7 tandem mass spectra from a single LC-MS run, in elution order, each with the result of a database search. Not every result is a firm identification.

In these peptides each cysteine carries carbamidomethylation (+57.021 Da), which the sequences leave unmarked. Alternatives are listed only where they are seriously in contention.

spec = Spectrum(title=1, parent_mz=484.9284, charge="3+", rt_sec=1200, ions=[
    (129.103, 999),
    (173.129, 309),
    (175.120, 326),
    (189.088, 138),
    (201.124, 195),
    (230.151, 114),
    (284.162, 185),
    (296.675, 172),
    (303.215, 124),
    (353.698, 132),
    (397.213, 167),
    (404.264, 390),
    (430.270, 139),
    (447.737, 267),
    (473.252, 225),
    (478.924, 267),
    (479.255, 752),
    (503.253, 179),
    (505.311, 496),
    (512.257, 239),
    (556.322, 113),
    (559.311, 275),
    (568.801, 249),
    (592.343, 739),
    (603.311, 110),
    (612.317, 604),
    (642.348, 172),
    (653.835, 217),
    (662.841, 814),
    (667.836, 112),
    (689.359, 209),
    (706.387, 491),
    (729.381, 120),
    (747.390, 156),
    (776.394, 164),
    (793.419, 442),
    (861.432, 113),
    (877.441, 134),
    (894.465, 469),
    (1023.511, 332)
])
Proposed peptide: KTSLETSNSTTKR
Chance of being right: 99%
Measured neutral mass: 1451.763 Da; Order not shown by the fragments: none
Ions assigned: 175.12 -> y1+, 303.22 -> y2+, 404.26 -> y3+, 505.31 -> y4+, 592.34 -> y5+, 296.68 -> y5++, 706.39 -> y6+, 353.70 -> y6++, 793.42 -> y7+, 397.21 -> y7++, 894.47 -> y8+, 447.74 -> y8++, 1023.51 -> y9+, 512.26 -> y9++, 568.80 -> y10++, 612.32 -> y11++, 662.84 -> y12++, 230.15 -> b2+, 430.27 -> b4+, 559.31 -> b5+, 747.39 -> b7+, 861.43 -> b8+, 689.36 -> y6-NH3+, 776.39 -> y7-NH3+, 877.44 -> y8-NH3+, 503.25 -> y9-H2O++, 603.31 -> y11-H2O++, 653.84 -> y12-H2O++, 642.35 -> b6-H2O+, 729.38 -> b7-H2O+, 478.92 -> precursor-H2O+++, 479.26 -> precursor-NH3+++, 173.13 -> internal-SL-CO, 189.09 -> internal-TS, 201.12 -> internal-SL

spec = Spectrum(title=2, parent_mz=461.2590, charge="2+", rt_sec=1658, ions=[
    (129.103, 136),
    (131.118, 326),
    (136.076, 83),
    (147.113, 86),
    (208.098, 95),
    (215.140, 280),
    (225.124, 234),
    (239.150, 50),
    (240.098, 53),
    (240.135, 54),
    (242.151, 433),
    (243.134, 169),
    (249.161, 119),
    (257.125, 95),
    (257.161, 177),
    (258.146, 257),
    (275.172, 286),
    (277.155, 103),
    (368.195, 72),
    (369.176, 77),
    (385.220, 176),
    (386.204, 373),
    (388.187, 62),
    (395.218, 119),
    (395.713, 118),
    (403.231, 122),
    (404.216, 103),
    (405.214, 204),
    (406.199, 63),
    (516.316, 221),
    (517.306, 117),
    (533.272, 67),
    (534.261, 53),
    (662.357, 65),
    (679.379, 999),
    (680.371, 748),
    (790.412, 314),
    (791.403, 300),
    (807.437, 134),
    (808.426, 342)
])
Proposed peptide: IQ[Deamidated]YLQQK
Chance of being right: 45%
Lower-ranked matches: IQYLQ[Deamidated]QK [40%]; IQYLQQK as its M+1 isotope [10%]
Measured neutral mass: 920.503 Da
Ions assigned, assuming the first: 147.11 -> y1+, 275.17 -> y2+, 403.23 -> y3+, 516.32 -> y4+, 679.38 -> y5+, 808.43 -> y6+, 243.13 -> b2+, 406.20 -> b3+, 129.10 -> y1-H2O+, 257.16 -> y2-H2O+, 258.15 -> y2-NH3+, 385.22 -> y3-H2O+, 386.20 -> y3-NH3+, 662.36 -> y5-NH3+, 791.40 -> y6-NH3+, 225.12 -> b2-H2O+, 388.19 -> b3-H2O+, 215.14 -> a2+, 242.15 -> internal-LQ, 249.16 -> internal-YL-CO, 257.13 -> internal-QQ, 277.16 -> internal-YL, 405.21 -> internal-YLQ, 533.27 -> internal-YLQQ, 534.26 -> internal-Q[Deamidated]YLQ, 136.08 -> imm Y

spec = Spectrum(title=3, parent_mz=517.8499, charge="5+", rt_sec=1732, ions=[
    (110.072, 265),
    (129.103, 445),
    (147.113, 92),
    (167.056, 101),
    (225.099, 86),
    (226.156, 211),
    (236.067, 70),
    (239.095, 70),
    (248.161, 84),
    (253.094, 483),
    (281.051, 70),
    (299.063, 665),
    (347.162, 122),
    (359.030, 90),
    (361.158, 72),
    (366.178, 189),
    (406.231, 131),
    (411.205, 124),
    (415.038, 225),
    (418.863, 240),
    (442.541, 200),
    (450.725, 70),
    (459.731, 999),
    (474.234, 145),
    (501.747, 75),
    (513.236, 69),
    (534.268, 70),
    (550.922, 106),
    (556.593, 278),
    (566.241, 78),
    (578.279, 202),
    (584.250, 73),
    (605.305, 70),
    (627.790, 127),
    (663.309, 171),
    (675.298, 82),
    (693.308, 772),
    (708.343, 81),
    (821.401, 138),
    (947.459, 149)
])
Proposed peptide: DHIMSHPALHDALNDPKN[Deamidated]GDSATK
Chance of being right: 99%
Measured neutral mass: 2584.213 Da; Order not shown by the fragments: D1-H2, M4-S5, P7-L9, H10-D11, L13-D15, G19-D20, S21-A22
Ions assigned: 147.11 -> y1+, 248.16 -> y2+, 406.23 -> y4+, 578.28 -> y6+, 693.31 -> y7+, 821.40 -> y8+, 411.21 -> y8++, 459.73 -> y9++, 253.09 -> b2+, 366.18 -> b3+, 584.25 -> b5+, 361.16 -> b6++, 501.75 -> b9++, 627.79 -> b11++, 418.86 -> b11+++, 663.31 -> b12++, 442.54 -> b12+++, 556.59 -> b15+++, 129.10 -> y1-H2O+, 675.30 -> y7-H2O+, 450.73 -> y9-H2O++, 566.24 -> b5-H2O+, 225.10 -> a2+, 226.16 -> internal-PK, 534.27 -> internal-PALHD, 605.31 -> internal-PALHDA, 110.07 -> imm H

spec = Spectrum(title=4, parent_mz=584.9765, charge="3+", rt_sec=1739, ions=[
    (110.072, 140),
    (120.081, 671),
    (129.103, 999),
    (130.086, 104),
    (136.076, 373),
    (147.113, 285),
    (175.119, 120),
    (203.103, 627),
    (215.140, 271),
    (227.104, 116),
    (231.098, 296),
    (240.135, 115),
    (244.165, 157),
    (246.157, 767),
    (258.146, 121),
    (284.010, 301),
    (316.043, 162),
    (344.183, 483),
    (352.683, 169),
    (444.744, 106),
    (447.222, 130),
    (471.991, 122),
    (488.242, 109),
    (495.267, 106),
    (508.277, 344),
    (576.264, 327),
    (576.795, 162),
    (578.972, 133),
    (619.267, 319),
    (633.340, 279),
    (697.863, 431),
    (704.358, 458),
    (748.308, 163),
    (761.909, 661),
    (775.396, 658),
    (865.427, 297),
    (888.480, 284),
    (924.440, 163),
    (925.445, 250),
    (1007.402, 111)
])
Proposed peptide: TEKEIYTLAKEGNEK
Chance of being right: 99%
Measured neutral mass: 1751.908 Da; Order not shown by the fragments: T1-E2, G12-E14
Ions assigned: 147.11 -> y1+, 447.22 -> y4+, 576.26 -> y5+, 704.36 -> y6+, 352.68 -> y6++, 775.40 -> y7+, 888.48 -> y8+, 444.74 -> y8++, 495.27 -> y9++, 576.80 -> y10++, 633.34 -> y11++, 697.86 -> y12++, 761.91 -> y13++, 508.28 -> y13+++, 231.10 -> b2+, 865.43 -> b7+, 129.10 -> y1-H2O+, 130.09 -> y1-NH3+, 258.15 -> y2-H2O+, 203.10 -> a2+, 578.97 -> precursor-H2O+++, 215.14 -> internal-TL, 136.08 -> imm Y

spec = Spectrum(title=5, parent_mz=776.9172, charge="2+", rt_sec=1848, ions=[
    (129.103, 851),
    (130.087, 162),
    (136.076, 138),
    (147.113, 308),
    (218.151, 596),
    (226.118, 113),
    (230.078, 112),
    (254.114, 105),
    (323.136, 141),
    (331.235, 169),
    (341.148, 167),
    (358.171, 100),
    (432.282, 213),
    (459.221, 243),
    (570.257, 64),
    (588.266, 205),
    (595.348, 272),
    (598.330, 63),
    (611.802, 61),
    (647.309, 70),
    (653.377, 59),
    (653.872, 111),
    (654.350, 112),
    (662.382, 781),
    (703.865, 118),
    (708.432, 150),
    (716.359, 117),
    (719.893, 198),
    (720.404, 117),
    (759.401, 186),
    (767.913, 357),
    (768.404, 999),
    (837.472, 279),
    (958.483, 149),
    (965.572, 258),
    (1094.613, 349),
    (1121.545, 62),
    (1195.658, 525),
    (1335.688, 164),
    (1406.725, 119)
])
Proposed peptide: NDKTEKEIYTLAK
Chance of being right: 99%
Measured neutral mass: 1551.820 Da; Order not shown by the fragments: none
Ions assigned: 147.11 -> y1+, 218.15 -> y2+, 331.24 -> y3+, 432.28 -> y4+, 595.35 -> y5+, 708.43 -> y6+, 837.47 -> y7+, 965.57 -> y8+, 1094.61 -> y9+, 1195.66 -> y10+, 598.33 -> y10++, 662.38 -> y11++, 719.89 -> y12++, 230.08 -> b2+, 358.17 -> b3+, 459.22 -> b4+, 588.27 -> b5+, 716.36 -> b6+, 958.48 -> b8+, 1121.55 -> b9+, 611.80 -> b10++, 1335.69 -> b11+, 1406.73 -> b12+, 703.87 -> b12++, 129.10 -> y1-H2O+, 130.09 -> y1-NH3+, 653.38 -> y11-H2O++, 653.87 -> y11-NH3++, 341.15 -> b3-NH3+, 570.26 -> b5-H2O+, 767.91 -> precursor-H2O++, 768.40 -> precursor-NH3++, 136.08 -> imm Y

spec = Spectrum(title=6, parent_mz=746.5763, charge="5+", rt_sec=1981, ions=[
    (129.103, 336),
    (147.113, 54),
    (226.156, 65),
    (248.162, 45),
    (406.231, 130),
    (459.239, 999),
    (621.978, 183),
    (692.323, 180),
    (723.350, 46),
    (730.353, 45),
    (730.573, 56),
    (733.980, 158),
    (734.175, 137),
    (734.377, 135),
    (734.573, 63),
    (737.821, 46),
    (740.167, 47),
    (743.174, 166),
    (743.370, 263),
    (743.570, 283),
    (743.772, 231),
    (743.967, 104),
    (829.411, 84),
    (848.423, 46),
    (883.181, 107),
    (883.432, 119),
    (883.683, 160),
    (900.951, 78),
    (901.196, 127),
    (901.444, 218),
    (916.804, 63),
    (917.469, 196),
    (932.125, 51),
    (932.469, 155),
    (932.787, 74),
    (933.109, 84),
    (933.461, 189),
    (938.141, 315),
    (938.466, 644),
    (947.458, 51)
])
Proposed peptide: KASEGLNSTLKDHIM[Oxidation]SHPALHDALNDPKNGDSATK
Chance of being right: 60%
Measured neutral mass: 3727.845 Da
Ions assigned: 147.11 -> y1+, 248.16 -> y2+, 406.23 -> y4+, 692.32 -> y7+, 917.47 -> y9+, 459.24 -> y9++, 723.35 -> y14++, 848.42 -> y16++, 932.47 -> y18++, 621.98 -> y18+++, 933.46 -> b17++, 938.14 -> b26+++, 129.10 -> y1-H2O+, 743.17 -> precursor-NH3^5, 226.16 -> internal-PK, 743.37 -> precursor-NH3^5 iso1, 743.57 -> precursor-NH3^5 iso2, 743.77 -> precursor-NH3^5 iso3

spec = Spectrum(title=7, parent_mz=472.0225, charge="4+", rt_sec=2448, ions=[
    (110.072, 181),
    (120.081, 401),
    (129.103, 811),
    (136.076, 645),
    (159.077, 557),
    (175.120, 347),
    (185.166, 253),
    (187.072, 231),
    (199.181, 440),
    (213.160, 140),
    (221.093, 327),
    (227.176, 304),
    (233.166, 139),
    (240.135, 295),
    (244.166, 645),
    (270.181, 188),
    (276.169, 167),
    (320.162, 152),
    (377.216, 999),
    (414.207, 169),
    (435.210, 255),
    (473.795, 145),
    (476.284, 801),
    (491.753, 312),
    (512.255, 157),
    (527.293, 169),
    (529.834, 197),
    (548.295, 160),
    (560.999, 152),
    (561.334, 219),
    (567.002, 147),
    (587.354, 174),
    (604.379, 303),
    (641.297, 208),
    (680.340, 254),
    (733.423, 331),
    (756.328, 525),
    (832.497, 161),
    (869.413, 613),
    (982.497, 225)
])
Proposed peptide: DAEKVHFILVEKVTTR
Chance of being right: 99%
Measured neutral mass: 1884.061 Da; Order not shown by the fragments: D1-A2, E3-H6
Ions assigned: 175.12 -> y1+, 276.17 -> y2+, 377.22 -> y3+, 476.28 -> y4+, 604.38 -> y5+, 733.42 -> y6+, 832.50 -> y7+, 529.83 -> y9++, 567.00 -> y14+++, 187.07 -> b2+, 680.34 -> b6+, 414.21 -> b7++, 527.29 -> b9++, 587.35 -> y5-NH3+, 159.08 -> a2+, 185.17 -> internal-LV-CO, 199.18 -> internal-IL-CO, 213.16 -> internal-LV, 227.18 -> internal-IL, 110.07 -> imm H, 120.08 -> imm F

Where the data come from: Organism: Homo sapiens. Enzyme used for proteolysis: trypsin. Fragmentation: HCD.